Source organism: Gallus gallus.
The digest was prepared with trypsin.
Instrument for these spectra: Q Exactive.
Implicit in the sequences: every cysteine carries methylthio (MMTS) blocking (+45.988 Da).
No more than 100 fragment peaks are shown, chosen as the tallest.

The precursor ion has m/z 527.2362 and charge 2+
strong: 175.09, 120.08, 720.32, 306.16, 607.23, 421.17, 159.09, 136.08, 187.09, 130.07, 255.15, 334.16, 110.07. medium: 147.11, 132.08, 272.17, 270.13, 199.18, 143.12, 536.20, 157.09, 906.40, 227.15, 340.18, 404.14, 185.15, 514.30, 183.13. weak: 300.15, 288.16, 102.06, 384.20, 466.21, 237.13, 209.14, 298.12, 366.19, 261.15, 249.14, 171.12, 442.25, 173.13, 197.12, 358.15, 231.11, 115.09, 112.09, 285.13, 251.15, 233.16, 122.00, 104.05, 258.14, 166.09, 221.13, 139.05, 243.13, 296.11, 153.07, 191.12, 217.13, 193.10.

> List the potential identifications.
  FWLADCPR [0.99]

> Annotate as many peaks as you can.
[(112.09, "imm R-NH3"), (120.08, "imm F"), (159.09, "imm W"), (255.15, "y2-NH3"), (272.17, "y2"), (300.15, "int. LAD"), (306.16, "a2"), (334.16, "b2"), (404.14, "y3-NH3"), (421.17, "y3"), (536.20, "y4"), (607.23, "y5"), (720.32, "y6"), (906.40, "y7")]